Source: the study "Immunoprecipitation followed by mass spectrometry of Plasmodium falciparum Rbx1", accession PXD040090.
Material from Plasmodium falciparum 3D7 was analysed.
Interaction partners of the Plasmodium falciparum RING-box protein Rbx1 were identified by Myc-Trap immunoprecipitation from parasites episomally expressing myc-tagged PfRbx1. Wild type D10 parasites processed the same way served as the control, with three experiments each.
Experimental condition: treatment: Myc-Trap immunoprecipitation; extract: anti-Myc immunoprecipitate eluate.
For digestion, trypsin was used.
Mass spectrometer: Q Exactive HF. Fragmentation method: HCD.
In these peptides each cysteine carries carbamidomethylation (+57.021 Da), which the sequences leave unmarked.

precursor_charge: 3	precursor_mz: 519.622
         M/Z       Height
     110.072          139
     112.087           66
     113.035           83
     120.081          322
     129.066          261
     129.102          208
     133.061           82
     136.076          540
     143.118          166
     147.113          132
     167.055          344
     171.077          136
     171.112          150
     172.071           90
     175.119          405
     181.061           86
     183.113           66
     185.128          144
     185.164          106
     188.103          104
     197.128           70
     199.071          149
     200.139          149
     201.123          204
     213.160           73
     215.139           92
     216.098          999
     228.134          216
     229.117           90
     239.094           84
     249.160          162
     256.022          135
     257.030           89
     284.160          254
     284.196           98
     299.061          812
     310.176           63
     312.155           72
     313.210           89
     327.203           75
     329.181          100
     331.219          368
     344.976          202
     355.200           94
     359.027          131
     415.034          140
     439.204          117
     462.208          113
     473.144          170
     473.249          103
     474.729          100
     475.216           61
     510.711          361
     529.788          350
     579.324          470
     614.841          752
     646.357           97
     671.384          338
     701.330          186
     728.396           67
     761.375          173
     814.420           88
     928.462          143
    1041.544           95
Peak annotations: 175.12 -> y1 +R; 331.22 -> y2 +R; 473.25 -> y8(2+); 529.79 -> y9(2+) +L; 579.32 -> y10(2+) +V; 614.84 -> y11(2+) +A; 671.38 -> y12(2+) +I; 216.10 -> b2 +TN; 329.18 -> b3 +I; 313.21 -> y2-18; 701.33 -> y6-17; 814.42 -> y7-17; 928.46 -> y8-17; 1041.54 -> y9-17; 199.07 -> b2-17; 312.16 -> b3-17; 188.10 -> a2; 284.20 -> int. IAV; 327.20 -> int. VLN; 112.09 -> imm(R-17)
Proposed peptide: TNIAVLNLGTNDRR - confident
Intensity explained: 41%
Backbone bonds with an ion: 7 of 13
From protein: Hydroxymethyldihydropterin pyrophosphokinase-dihydropteroate synthase (PF3D7_0810800, Q8IAU3)
Residues: 15-28
Organism: Plasmodium falciparum